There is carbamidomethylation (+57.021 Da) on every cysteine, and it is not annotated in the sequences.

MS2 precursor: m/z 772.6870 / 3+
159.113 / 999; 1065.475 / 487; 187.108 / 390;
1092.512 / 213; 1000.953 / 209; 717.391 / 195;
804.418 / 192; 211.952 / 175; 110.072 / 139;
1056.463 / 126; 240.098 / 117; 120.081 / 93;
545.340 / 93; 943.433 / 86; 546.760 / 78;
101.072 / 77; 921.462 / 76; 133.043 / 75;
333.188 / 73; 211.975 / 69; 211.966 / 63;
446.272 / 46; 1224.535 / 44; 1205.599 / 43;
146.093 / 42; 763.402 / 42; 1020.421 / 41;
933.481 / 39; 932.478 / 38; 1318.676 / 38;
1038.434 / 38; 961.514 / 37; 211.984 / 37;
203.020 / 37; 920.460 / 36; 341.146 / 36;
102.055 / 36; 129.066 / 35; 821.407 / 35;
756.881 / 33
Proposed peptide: SVEDDEEGHLICQSGDVLSAR
Reliability: 99%
PTMs: only the fixed ones | Molecular formula: C93H150N28O39S | Precursor error: +2.4 ppm | Explained intensity: 80% | From protein: Dual specificity protein kinase CLK1 (CLK1, P49759) | Taxon: Homo sapiens | Precursor neutral mass: 2315.039 Da | Order taken from the database: S1-V2, D5-E6, G8-H9, G15-D16, S19-R21
Marked peaks: 101.072 = imm(Q), 102.055 = imm(E), 110.072 = imm(H), 133.043 = imm(C(cam)), 159.113 = a(2)+, 187.108 = b(2)+, 333.188 = y(3)+, 446.272 = y(4)+, 545.340 = y(5)+, 546.760 = y(10)++, 717.391 = y(7)+, 756.881 = y(14)++, 804.418 = y(8)+, 821.407 = y(15)++, 932.478 = y(9)+, 933.481 = y(9)+ M+1, 943.433 = y(17)++, 1000.953 = y(18)++, 1056.463 = y(19)-H2O++, 1065.475 = y(19)++, 1092.512 = y(10)+, 1205.599 = y(11)+, 1224.535 = b(11)+, 1318.676 = y(12)+

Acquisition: The sample derives from Homo sapiens. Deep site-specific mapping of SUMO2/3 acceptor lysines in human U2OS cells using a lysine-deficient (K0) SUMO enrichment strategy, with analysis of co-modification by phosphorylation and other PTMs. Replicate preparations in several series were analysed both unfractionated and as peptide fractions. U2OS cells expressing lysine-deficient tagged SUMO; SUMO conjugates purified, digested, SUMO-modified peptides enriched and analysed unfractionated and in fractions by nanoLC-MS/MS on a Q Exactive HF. The proteins had been digested by trypsin. MS/MS fragmentation: HCD.